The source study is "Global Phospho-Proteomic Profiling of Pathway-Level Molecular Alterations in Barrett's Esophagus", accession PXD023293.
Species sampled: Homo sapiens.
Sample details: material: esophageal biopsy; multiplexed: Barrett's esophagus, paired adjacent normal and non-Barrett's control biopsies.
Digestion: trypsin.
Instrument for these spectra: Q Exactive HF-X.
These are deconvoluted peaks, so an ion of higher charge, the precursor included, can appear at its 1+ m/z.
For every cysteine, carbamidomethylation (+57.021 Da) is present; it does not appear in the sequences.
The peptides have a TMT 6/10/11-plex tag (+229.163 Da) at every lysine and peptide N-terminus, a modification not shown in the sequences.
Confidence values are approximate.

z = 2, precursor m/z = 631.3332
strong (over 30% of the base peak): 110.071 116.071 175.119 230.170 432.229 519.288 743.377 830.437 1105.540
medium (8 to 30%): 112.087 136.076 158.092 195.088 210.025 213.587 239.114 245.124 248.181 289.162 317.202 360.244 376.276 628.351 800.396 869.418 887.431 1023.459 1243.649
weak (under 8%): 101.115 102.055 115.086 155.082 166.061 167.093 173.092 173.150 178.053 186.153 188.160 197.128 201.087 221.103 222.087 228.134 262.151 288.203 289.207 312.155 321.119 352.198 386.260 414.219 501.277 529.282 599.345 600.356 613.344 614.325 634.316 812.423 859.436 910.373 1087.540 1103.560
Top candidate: SDPVDGSISR - 0.99
Mods: only the fixed ones
Molecular formula: C49[13C]4H89N14[15N]O20
Calculated monoisotopic mass: 1260.6513 Da
Share of listed intensity explained: 61%
Bonds covered: 9 of 9
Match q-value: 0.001
Protein: Phosphoglucomutase-1 (PGM1, P36871)
Neutral mass: 1260.652 Da
Peptide ends: one end was not made by the enzyme
Residues whose order the peaks leave open: none
Fragment annotation:
112.087  imm(R-NH3)
158.092  y1-NH3
175.119  y1
197.128  internal PV
230.170  whole tag
245.124  y2-NH3
262.151  y2
289.207  a1
312.155  internal DPV
317.202  b1
414.219  b2-H2O
432.229  b2
519.288  y5
529.282  b3
600.356  a4
628.351  b4
634.316  y6
743.377  b5
800.396  b6
812.423  y8-H2O
830.437  y8
859.436  a7
869.418  b7-H2O
887.431  b7
1087.540  b9